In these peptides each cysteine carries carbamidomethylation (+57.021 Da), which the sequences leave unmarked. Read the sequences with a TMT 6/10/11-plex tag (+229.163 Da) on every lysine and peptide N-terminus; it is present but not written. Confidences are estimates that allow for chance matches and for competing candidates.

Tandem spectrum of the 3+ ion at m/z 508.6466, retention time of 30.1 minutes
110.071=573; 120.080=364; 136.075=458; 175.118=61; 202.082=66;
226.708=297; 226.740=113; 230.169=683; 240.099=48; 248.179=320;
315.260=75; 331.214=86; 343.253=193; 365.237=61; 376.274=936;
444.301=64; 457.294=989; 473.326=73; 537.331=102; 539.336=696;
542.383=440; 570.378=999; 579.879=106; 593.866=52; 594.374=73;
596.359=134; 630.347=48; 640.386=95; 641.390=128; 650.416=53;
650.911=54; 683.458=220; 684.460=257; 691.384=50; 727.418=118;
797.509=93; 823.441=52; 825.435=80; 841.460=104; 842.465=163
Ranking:
* LNLINSTYK (90%)
Molecular formula: C64[13C]8H120N14[15N]2O19
Calculated mass: 1522.9125 Da
Share of listed intensity explained: 65%
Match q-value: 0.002
Protein match: ATP synthase subunit b, chloroplastic (atpF, P56759)
Position in protein: 108-116
Organism: Arabidopsis thaliana
Precursor neutral mass: 1522.918 Da
Order taken from the database: none
Peak annotations: 136.08 (imm. Y), 202.08 (internal-NS), 230.17 (tag ion), 315.26 (a(1)), 343.25 (b(1)), 376.27 (y(1)), 457.29 (b(2)), 539.34 (y(2)), 542.38 (a(3)), 570.38 (b(3)), 640.39 (y(3)), 683.46 (b(4)), 727.42 (y(4)), 797.51 (b(5)), 823.44 (y(5)-18), 841.46 (y(5))

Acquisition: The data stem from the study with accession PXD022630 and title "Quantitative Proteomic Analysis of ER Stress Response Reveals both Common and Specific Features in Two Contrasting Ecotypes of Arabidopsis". The analysed material came from Arabidopsis thaliana. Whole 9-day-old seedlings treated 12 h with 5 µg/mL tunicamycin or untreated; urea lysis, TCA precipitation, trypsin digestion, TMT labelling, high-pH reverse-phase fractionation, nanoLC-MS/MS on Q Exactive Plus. The sample was digested using trypsin. Fragmentation was carried out by HCD.